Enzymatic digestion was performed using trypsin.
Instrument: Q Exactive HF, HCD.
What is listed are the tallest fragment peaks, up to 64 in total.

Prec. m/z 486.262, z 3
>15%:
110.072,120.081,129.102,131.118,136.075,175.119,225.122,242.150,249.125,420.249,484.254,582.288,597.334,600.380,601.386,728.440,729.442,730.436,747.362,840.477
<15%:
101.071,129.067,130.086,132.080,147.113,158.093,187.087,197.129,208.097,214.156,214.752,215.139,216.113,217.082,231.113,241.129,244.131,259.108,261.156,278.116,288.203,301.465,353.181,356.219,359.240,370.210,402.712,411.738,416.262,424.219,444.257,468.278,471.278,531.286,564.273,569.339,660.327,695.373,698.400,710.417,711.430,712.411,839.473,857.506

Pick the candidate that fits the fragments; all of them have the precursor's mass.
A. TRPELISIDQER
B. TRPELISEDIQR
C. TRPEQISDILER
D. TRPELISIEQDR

(B)
The counts of b and y ions that match are 6 for A, 8 for B, 2 for C and 6 for D.

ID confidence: confident, 99%
Fragment assignments:
- 175.119: y1
- 416.262: y3
- 531.286: y4
- 660.327: y5
- 747.362: y6
- 484.254: b4
- 597.334: b5
- 710.417: b6
- 158.093: y1-NH3
- 241.129: b2-NH3
- 569.339: a5
- 101.071: imm Q